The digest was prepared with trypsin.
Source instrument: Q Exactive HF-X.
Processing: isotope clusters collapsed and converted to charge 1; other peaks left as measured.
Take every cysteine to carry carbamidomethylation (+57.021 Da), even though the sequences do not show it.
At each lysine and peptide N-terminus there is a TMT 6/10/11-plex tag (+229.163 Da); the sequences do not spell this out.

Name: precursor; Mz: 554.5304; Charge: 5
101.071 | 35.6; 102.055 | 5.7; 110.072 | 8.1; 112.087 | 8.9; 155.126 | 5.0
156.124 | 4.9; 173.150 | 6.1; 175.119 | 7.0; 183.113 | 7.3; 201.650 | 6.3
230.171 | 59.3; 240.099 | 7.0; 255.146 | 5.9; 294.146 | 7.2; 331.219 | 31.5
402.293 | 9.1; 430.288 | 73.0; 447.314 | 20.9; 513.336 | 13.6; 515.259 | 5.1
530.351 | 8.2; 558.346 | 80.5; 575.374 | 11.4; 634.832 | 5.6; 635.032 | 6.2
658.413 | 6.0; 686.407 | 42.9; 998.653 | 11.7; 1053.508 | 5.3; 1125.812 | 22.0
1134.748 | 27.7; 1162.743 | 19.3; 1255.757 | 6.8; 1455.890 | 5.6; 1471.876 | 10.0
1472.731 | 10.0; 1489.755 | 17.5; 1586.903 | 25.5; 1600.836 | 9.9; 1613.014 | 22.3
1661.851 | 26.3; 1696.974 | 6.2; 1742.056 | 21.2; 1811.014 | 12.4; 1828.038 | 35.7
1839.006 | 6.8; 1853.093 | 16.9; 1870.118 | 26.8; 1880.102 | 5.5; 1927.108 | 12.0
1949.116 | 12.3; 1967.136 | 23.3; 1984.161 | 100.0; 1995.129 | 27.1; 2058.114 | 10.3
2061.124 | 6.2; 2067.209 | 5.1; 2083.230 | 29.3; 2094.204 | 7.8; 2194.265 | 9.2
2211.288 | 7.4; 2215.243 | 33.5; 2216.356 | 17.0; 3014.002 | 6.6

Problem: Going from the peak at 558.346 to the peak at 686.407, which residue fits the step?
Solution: The gap amounts to 128.061; the matching residue is glutamine (Q) at residue mass 128.059.

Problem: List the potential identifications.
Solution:
  TVQQVNQEKQEKQHK: 0.99

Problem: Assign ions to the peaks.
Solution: 101.071 is Q immonium, 102.055 is E immonium, 110.072 is H immonium, 230.171 is cleaved tag, 331.219 is b1, 402.293 is a2, 430.288 is b2, 513.336 is y2, 530.351 is a3, 558.346 is b3, 658.413 is a4, 686.407 is b4, 998.653 is y4, 1255.757 is y6, 1613.014 is y7, 1742.056 is y8, 1853.093 is y9-NH3, 1870.118 is y9, 1967.136 is y10-NH3, 1984.161 is y10, 2083.230 is y11, 2194.265 is y12-NH3, 2211.288 is y12

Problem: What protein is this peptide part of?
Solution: DNA repair protein RAD50 (RAD50, Q92878), residues 824 to 838.

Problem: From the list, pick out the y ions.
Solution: y2, y4, y6, y7, y8, y9, y10, y11 and y12.

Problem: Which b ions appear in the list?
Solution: b1, b2, b3 and b4.

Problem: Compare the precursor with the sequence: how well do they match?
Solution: The calculated m/z comes out at 554.5296, for an error of +1.4 ppm.